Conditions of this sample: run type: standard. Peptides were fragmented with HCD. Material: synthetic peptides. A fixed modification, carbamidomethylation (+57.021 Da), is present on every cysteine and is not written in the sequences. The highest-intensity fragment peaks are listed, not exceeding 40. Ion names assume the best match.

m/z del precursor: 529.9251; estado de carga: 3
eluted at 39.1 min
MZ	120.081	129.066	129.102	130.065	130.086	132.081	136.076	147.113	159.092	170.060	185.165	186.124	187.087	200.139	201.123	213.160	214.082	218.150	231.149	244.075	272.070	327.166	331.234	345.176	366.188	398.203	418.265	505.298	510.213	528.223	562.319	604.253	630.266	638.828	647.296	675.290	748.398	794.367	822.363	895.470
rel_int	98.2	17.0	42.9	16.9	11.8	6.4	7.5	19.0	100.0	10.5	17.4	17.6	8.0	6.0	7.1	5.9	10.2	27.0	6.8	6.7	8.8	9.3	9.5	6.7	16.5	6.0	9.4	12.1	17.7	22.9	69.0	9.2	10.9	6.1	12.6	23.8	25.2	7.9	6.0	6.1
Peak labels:
147.113,y1
218.150,y2
331.234,y3
418.265,y4
505.298,y5
562.319,y6
748.398,y7
895.470,y8
129.102,y1-H2O
130.086,y1-NH3
200.139,y2-H2O
201.123,y2-NH3
366.188,y7-NH3²⁺
272.070,b2-H2O
528.223,b5-H2O
675.290,b6-H2O
822.363,b7-H2O
186.124,GK internal
345.176,GSSL internal
120.081,imm. F
159.092,imm. W
Peptide call: ECGKAFFWGSSLAK
Match probability: 0.99
Precursor error: -1.1 ppm | Matched intensity: 74% | Observed mass: 1586.753 Da